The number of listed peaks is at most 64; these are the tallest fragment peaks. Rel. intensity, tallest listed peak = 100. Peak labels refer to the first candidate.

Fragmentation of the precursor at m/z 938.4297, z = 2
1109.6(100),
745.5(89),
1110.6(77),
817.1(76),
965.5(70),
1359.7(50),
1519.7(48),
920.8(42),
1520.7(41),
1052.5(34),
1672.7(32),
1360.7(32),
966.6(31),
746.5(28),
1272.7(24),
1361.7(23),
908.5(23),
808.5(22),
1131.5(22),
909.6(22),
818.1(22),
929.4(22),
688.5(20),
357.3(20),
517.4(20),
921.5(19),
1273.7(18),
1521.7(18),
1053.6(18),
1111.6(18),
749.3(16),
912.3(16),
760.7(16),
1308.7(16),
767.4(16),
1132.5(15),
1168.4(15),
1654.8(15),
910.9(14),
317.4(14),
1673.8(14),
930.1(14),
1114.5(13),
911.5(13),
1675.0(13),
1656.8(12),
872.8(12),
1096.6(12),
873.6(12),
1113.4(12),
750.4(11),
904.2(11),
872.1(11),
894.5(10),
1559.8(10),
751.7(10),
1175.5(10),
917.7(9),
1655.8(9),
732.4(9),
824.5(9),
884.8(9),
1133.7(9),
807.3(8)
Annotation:
357.3 → b3
517.4 → y5
688.5 → y7
745.5 → y8
746.5 → y8 13C
749.3 → b6-H2O
760.7 → y15²⁺
767.4 → b6
807.3 → b7-NH3
817.1 → y16²⁺
824.5 → b7
894.5 → b8-NH3
908.5 → y9
911.5 → b8
929.4 → precursor-H2O²⁺
965.5 → y10
966.6 → y10 13C
1052.5 → y11
1053.6 → y11 13C
1109.6 → y12
1110.6 → y12 13C
1113.4 → b10-H2O
1114.5 → b10-NH3
1131.5 → b10
1132.5 → b10 13C
1272.7 → y13
1273.7 → y13 13C
1359.7 → y14
1360.7 → y14 13C
1519.7 → y15
1520.7 → y15 13C
1559.8 → b15
1654.8 → b16-H2O
1655.8 → b16-H2O 13C
1672.7 → b16
1673.8 → b16 13C
Candidates: {"NEIC(+57.02)SYGSGYGGNSLLGK": 0.99}
Modified residues: carbamidomethylation on C4; Chemical formula: C79H122N22O29S; Monoisotopic mass: 1874.8469 Da; Precursor error: -1.1 ppm; Intensity explained: 72%

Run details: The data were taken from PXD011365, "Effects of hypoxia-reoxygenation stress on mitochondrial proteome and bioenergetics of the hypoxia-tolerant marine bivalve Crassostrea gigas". Taxon: Magallana gigas. Recorded for this sample: material: gill mitochondria; extract: phosphoprotein-enriched mitochondrial proteins. Digestion: trypsin. Expect fragment mass errors of up to 0.5 m/z.